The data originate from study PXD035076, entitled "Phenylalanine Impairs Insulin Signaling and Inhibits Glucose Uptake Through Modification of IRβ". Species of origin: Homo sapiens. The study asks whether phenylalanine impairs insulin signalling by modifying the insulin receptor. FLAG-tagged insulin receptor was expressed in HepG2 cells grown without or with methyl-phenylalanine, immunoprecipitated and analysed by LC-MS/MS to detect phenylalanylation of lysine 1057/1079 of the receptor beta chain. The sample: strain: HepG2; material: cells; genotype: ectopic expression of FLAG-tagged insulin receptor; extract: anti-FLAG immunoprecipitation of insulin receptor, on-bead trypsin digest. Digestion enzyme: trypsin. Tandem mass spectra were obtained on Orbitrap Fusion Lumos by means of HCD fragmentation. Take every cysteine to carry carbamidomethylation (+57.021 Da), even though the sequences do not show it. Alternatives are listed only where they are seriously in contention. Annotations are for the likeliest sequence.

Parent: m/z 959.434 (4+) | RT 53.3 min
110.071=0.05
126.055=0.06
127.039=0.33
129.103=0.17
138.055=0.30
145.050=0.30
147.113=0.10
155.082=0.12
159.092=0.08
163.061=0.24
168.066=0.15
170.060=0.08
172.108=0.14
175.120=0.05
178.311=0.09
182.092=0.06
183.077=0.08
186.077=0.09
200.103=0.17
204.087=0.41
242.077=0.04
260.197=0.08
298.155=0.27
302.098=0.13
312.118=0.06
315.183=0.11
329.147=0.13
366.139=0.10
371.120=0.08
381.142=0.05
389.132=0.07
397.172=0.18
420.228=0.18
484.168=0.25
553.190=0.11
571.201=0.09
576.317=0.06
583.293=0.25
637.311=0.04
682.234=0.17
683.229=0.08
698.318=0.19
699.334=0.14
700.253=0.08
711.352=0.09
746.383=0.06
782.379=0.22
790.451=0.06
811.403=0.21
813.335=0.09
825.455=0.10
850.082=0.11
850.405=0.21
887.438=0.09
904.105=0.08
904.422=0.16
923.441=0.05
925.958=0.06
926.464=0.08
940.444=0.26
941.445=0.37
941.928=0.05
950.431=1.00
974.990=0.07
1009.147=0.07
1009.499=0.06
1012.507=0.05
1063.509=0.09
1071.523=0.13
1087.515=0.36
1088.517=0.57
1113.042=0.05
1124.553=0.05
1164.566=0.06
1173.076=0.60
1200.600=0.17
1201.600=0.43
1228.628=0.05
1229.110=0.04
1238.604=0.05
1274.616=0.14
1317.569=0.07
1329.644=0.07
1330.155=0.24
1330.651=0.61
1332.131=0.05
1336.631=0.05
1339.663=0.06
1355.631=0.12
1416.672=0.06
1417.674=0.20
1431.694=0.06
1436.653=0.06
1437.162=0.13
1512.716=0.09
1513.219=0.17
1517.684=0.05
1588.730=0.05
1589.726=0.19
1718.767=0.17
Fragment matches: immonium H 110.071, HexNAc fragment 138.055, immonium W 159.092, HexNAc-2H2O 168.066, y1 175.120, HexNAc-H2O 186.077, HexNAc 204.087, b2-NH3 298.155, b2 315.183, HexHexNAc 366.139, y4 637.311, b6 711.352, b8-H2O 904.422, b17-H2O^2 974.990, y18^2 1071.523, Y0^2 1228.628, Y1^2 1330.155, Y1^2 iso1 1330.651, Y2^2 1431.694, Y3^2 1512.716, Y3^2 iso1 1513.219
Top hit: WKPPSDPNGN[+1378.4757]ITHYLVFWER
Posterior probability: 90%
Molecular formula: C168H248N32O70
Monoisotopic mass: 3833.6830 Da
Backbone bonds with an ion: 4 of 19
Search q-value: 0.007
Protein's organism: Homo sapiens
Measured neutral mass: 3833.707 Da
Residues the ladder does not order: W1-K2, P3-D6, P7-V16, F17-E19